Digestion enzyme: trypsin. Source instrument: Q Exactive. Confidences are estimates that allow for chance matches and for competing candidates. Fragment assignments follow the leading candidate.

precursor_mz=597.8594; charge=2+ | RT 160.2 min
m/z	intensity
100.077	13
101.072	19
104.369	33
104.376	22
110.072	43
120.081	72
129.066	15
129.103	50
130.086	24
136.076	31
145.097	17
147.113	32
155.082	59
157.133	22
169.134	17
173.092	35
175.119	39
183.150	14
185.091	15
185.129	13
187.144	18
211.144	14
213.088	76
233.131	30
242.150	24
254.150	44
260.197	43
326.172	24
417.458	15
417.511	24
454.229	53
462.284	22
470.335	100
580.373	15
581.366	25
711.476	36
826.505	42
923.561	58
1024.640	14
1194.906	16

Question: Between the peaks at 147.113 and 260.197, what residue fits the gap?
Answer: They sit 113.084 apart, and that matches leucine or isoleucine (L/I) (residue mass 113.084).

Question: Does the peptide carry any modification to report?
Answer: None.

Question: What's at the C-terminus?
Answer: Residue: lysine (K).

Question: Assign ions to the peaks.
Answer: y1 at 147.113 | y2 at 260.197 | y4 at 470.335 | y6 at 711.476 | y7 at 826.505 | y8 at 923.561 | y8^2 at 462.284 | b2 at 173.092 | y1-H2O at 129.103 | y1-NH3 at 130.086 | y5-NH3 at 581.366 | b2-H2O at 155.082 | b3-H2O at 254.150 | a2 at 145.097 | int PI-CO at 183.150 | int PD-CO at 185.091 | int PI at 211.144 | int PD at 213.088 | int IQ at 242.150 | int PDI at 326.172 | int PDIQ at 454.229 | imm Q at 101.072

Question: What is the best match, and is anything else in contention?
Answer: ATVPDIQPILK
Probability correct: 99%

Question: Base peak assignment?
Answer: m/z 470.335: y4, the last 4 residues (PILK), charge 1+.

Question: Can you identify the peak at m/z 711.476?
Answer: m/z 711.476 represents y6, namely the last 6 residues (IQPILK), charge 1+.

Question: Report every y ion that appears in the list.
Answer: y1, y2, y4, y6, y7 and y8.

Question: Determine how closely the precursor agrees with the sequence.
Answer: Calc. m/z 597.8583, error +1.9 ppm.